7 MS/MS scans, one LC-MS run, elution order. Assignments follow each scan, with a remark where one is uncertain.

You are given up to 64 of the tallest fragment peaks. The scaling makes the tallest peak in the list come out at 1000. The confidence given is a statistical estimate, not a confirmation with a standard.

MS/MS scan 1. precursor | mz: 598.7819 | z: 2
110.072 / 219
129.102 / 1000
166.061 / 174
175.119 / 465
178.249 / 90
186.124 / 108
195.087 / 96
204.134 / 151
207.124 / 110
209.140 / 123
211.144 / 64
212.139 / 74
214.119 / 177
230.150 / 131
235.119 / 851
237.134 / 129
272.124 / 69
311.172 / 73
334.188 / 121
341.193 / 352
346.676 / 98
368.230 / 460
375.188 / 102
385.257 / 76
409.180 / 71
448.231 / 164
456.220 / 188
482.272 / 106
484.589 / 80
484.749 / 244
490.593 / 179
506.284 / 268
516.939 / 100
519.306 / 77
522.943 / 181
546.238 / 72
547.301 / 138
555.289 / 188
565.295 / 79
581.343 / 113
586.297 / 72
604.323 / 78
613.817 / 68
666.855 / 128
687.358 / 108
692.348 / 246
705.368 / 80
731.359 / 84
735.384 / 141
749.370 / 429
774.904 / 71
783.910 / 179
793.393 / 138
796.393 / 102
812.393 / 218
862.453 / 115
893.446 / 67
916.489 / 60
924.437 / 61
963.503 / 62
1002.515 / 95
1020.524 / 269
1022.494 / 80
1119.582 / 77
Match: EAAMTGEPPHR picked at isotope +1
Posterior probability: 70%
Fragment annotation:
175.12: y1 +R
506.28: y4 +PPH
692.35: y6 +GE
346.68: y6 2+
793.39: y7 +T
924.44: y8 +M
272.12: b3 +EAA
110.07: imm. H

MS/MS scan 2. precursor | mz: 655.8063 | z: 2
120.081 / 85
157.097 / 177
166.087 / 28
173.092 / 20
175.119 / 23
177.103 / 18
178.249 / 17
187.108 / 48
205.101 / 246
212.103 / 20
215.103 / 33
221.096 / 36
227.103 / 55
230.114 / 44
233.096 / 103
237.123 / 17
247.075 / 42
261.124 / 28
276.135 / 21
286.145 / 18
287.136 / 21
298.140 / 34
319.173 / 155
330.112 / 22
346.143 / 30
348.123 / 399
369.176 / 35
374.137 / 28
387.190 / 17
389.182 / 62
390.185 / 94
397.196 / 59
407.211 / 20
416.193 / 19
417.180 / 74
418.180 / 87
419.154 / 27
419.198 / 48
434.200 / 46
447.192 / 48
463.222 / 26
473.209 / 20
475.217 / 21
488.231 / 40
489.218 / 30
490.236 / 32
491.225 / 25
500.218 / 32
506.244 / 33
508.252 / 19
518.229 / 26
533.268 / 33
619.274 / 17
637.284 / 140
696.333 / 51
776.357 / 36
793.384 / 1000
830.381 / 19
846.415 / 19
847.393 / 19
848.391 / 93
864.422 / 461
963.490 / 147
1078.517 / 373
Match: TMDVAPYVDSGR
Posterior probability: 99%
Elemental formula: C55H87N15O20S | Intensity explained: 72% | Organism: Moorella thermoacetica
Fragment annotation:
175.12: y1 +R
319.17: y3 +SG
434.20: y4 +D
533.27: y5 +V
696.33: y6 +Y
793.38: y7 +P
397.20: y7 2+
864.42: y8 +A
963.49: y9 +V
1078.52: y10 +D
233.10: b2 +TM
348.12: b3 +D
447.19: b4 +V
518.23: b5 +A
416.19: y4-H2O
776.36: y7-NH3
846.42: y8-H2O
847.39: y8-NH3
330.11: b3-H2O
500.22: b5-H2O
205.10: a2
419.20: a4
490.24: a5
187.11: int(DV-CO)
215.10: int(DV)
247.08: int(MD)
261.12: int(PY)
346.14: int(MDV)
417.18: int(MDVA)
475.22: int(PYVD)
619.27: int(PYVDSG)

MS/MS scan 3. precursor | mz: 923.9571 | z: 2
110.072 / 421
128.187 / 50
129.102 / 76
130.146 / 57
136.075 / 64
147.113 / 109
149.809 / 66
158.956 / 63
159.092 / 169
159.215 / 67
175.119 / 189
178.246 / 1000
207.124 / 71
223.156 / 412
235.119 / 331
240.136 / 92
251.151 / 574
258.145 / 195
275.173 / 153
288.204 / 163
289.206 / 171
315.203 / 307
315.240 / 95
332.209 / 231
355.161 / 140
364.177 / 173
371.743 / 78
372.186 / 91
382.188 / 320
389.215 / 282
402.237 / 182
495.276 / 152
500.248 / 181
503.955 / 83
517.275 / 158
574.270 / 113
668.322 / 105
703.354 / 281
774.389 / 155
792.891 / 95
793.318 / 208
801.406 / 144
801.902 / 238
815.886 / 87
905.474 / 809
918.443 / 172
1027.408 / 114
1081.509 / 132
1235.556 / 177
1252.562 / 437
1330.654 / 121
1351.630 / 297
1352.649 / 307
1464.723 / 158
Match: FPHLVGNYGSAWQNQK picked at isotope +1
Posterior probability: 99%
Elemental formula: C85H120N24O23 | Intensity explained: 56%
Fragment annotation:
147.11: y1 +K
275.17: y2 +Q
389.22: y3 +N
517.28: y4 +Q
703.35: y5 +W
774.39: y6 +A
918.44: y8 +GS
1081.51: y9 +Y
1252.56: y11 +GN
1351.63: y12 +V
1464.72: y13 +L
801.41: y14 2+ +H
382.19: b3 +FPH
495.28: b4 +L
129.10: y1-H2O
258.15: y2-NH3
372.19: y3-NH3
500.25: y4-NH3
1235.56: y11-NH3
792.89: y14-NH3 2+
364.18: b3-H2O
207.12: int(PH-CO)
223.16: int(HL-CO)
235.12: int(PH)
251.15: int(HL)
110.07: imm. H
136.08: imm. Y
159.09: imm. W
801.90: y14 2+ isotope

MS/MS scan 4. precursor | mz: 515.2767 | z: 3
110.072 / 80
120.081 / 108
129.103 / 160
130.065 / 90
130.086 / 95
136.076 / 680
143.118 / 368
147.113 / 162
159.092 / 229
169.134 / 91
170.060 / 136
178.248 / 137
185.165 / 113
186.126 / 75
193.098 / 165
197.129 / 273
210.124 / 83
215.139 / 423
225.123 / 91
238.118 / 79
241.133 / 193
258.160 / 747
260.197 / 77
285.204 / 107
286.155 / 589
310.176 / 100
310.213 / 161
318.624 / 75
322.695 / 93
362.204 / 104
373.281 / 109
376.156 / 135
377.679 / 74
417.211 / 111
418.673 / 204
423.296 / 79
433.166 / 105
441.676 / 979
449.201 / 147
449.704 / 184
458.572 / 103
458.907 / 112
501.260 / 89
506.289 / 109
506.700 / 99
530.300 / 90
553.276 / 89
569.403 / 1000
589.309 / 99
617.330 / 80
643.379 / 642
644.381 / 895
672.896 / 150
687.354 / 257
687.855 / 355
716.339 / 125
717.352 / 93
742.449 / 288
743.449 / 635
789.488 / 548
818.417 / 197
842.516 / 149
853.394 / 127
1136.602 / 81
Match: AVGT[-18.0106]PGLIHYGWYK
Posterior probability: 70%
Fragment annotation:
147.11: y1 +K
310.18: y2 +Y
553.28: y4 +GW
716.34: y5 +Y
853.39: y6 +H
617.33: y10 2+
687.35: y12 2+ +GT[-18.0106]
458.57: y12 3+
129.10: y1-H2O
130.09: y1-NH3
210.12: b3-H2O
143.12: a2
110.07: imm. H
136.08: imm. Y
159.09: imm. W
458.91: y12 3+ isotope
687.86: y12 2+ isotope

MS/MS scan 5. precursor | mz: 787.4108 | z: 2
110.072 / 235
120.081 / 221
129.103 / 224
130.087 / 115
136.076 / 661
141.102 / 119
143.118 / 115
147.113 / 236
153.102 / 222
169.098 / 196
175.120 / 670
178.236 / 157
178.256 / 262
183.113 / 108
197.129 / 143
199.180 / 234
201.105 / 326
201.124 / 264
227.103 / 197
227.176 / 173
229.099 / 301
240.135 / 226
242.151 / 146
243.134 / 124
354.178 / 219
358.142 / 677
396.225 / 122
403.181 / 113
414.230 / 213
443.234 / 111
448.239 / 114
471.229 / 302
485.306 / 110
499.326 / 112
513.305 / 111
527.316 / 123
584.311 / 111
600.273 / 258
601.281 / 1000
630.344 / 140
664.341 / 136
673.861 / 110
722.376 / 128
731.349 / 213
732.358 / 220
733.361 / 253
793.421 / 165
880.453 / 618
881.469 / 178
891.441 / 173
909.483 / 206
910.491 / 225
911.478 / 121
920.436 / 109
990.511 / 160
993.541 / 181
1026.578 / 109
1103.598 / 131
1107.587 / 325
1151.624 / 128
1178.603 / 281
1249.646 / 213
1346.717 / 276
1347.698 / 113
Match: PMELLVENTVDVSK
Posterior probability: 99%
Elemental formula: C68H116N16O24S | Intensity explained: 22% | Organism: Moorella thermoacetica
Fragment annotation:
147.11: y1 +K
448.24: y4 +DVS
891.44: y8
990.51: y9 +V
1103.60: y10 +L
229.10: b2 +PM
358.14: b3 +E
471.23: b4 +L
584.31: b5 +L
129.10: y1-H2O
130.09: y1-NH3
630.34: y6-H2O
201.11: a2
443.23: a4

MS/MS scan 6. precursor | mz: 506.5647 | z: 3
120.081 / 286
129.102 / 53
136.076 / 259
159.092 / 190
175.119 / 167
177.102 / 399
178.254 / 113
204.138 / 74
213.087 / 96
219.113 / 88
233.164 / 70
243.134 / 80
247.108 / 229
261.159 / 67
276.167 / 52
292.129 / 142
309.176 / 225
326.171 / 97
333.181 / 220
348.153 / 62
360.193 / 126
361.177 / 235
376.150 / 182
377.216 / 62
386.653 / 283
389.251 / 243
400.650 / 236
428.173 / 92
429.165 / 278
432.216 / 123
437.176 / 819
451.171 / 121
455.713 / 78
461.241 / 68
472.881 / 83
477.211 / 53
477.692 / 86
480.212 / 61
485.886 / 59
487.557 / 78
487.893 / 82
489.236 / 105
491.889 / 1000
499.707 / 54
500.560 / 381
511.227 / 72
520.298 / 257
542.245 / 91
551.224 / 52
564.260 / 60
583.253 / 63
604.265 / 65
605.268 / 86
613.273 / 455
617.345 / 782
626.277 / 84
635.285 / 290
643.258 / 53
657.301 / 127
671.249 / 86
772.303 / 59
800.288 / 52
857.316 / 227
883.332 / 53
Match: GFWEIETPMLTR and a calcium ion in place of two protons (+37.947 Da), position not fixed by the fragments
Posterior probability: 90%
Fragment annotation:
175.12: y1 +R
276.17: y2 +T
389.25: y3 +L
520.30: y4 +M
617.35: y5 +P
309.18: y5 2+
564.26: y9 2+
657.30: y10 2+ +W
487.56: y11 3+ +F
671.25: b5
800.29: b6 +E
883.33: b7-H2O
177.10: a2
643.26: a5
772.30: a6
500.56: precursor-H2O 3+
120.08: imm. F
159.09: imm. W
487.89: y11 3+ isotope

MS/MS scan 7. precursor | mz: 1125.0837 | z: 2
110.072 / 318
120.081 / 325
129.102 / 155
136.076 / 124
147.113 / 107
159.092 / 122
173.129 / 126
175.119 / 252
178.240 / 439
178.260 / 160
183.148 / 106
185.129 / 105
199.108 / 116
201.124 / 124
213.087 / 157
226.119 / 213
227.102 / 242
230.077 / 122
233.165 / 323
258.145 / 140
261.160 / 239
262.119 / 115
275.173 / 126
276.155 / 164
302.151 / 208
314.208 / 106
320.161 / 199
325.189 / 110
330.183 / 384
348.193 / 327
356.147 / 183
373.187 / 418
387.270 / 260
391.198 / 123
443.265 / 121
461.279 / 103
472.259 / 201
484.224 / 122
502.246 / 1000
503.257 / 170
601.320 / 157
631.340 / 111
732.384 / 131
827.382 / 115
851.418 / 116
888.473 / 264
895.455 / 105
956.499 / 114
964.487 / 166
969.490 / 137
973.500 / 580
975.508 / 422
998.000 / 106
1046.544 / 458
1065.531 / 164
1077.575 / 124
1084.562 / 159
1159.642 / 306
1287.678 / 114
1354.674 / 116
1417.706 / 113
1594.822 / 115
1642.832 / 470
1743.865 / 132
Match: FATAVGTWEALQPQFVPEEK picked at isotope +1
Posterior probability: 90%
Elemental formula: C105H154N24O31 | Intensity explained: 32%
Fragment annotation:
147.11: y1 +K
276.16: y2 +E
502.25: y4 +PE
601.32: y5 +V
973.50: y8 +PQF
320.16: b3 +FAT
391.20: b4 +A
129.10: y1-H2O
258.15: y2-H2O
302.15: b3-H2O
373.19: b4-H2O
472.26: b5-H2O
1354.67: b13-H2O
356.15: int(PEE)
120.08: imm. F
159.09: imm. W

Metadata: The origin of the sample is Moorella thermoacetica ATCC 39073. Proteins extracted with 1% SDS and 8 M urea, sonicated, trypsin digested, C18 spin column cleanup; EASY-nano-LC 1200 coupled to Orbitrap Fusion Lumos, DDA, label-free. Peptides were produced with trypsin as the protease. The peptide ions were fragmented by HCD; the mass spectrometer was Orbitrap Fusion Lumos.